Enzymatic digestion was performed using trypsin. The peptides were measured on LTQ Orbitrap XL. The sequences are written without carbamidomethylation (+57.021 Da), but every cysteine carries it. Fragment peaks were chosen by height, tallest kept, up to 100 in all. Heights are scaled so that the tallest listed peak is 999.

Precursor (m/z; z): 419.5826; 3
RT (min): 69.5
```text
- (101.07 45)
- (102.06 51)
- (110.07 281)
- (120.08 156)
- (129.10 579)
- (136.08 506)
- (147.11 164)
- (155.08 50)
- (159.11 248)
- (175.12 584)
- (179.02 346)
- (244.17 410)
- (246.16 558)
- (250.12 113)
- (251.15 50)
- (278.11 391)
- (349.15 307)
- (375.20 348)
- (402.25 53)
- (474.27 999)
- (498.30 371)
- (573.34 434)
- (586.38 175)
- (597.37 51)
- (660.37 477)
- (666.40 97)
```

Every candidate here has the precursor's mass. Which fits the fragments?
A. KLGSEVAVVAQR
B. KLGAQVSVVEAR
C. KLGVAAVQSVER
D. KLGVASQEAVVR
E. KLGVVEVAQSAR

Choice B (KLGAQVSVVEAR). The b and y ion matches total 1 for A, 8 for B, 1 for C, 2 for D and 2 for E.

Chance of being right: 99%
Fragment assignments:
101.07	imm(Q)
102.06	imm(E)
175.12	y1
246.16	y2
375.20	y3
474.27	y4
498.30	b5
573.34	y5
597.37	b6
660.37	y6
666.40	b7-H2O